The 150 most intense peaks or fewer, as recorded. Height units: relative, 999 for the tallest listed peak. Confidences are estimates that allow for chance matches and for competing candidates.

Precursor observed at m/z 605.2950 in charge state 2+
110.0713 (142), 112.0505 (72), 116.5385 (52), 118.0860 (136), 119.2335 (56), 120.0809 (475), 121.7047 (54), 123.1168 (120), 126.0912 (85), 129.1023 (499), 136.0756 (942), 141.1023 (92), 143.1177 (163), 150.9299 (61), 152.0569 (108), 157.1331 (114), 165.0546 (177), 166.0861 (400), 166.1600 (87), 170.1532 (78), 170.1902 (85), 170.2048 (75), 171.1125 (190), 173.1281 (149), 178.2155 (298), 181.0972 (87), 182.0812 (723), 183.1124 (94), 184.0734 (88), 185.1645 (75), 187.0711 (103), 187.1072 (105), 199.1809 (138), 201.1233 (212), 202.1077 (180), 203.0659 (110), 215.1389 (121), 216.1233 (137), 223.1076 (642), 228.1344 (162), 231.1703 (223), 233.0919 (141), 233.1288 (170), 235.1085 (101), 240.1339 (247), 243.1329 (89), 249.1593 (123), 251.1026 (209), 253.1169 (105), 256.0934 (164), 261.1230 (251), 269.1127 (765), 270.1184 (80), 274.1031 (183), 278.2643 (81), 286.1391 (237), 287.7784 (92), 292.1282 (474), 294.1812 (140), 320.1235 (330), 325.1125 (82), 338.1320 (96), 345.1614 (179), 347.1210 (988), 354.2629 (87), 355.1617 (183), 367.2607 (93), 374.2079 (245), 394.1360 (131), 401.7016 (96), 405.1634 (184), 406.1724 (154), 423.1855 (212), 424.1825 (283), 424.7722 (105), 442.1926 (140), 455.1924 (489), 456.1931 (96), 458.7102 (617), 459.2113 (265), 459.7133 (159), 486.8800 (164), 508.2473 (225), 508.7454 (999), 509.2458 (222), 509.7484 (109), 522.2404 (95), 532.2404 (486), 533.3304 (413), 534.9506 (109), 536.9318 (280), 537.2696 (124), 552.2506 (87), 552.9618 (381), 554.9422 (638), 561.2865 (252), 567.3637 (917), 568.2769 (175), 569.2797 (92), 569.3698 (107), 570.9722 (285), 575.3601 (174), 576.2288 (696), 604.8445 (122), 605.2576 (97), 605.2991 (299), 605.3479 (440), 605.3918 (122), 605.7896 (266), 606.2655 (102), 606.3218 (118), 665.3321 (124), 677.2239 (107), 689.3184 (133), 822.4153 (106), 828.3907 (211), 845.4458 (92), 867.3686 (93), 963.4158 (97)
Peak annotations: {"182.0812": "y1+ +Y", "269.1127": "y2+ +S", "292.1282": "b2+ +YQ", "455.1924": "b3+ +Y", "568.2769": "b4+ +L", "665.3321": "b5+ +P", "828.3907": "b6+ +Y", "251.1026": "y2-H2O+", "605.2991": "parent++", "136.0756": "immonium Y", "270.1184": "y2+ isotope", "456.1931": "b3+ isotope", "569.2797": "b4+ isotope"}
Plausible peptides:
1. YQYLPYISY - confident
Elemental formula: C61H80N10O16; Explained intensity: 18%; Cleavages seen: 7 of 8; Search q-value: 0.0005; Protein: WD repeat-containing protein 81 (WDR81, Q562E7); Protein positions: 1313-1321; Precursor neutral mass: 1208.575 Da; Residues the ladder does not order: Y1-Q2

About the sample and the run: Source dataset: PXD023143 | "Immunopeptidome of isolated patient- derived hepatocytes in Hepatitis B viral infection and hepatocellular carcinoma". Organism: Homo sapiens. Sample details: extract: HLA-I bound peptides (immunoprecipitation). Digestion protocol: none (no protease). Peptides were fragmented with HCD and the spectra were recorded on Orbitrap Fusion Lumos.